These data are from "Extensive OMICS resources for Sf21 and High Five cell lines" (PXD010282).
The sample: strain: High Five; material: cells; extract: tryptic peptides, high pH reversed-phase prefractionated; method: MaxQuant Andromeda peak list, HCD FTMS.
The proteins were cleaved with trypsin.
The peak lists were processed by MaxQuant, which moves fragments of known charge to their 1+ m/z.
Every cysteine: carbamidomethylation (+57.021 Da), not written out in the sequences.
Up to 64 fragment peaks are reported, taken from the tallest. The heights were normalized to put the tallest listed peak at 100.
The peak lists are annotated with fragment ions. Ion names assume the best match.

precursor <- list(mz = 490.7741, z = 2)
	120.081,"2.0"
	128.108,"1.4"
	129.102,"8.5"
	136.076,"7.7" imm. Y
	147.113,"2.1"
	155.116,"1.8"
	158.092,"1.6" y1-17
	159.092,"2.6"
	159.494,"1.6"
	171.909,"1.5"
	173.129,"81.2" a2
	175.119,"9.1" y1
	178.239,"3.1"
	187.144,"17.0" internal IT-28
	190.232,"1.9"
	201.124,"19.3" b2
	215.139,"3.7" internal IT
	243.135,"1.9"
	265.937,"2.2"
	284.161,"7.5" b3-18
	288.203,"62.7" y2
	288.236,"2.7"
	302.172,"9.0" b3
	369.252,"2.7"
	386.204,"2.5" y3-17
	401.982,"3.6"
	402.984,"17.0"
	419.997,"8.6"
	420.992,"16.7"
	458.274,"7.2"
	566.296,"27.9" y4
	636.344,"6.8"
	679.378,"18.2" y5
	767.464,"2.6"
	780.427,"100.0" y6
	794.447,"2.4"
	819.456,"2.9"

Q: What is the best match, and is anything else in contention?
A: {"SITLYDIR": "firm"}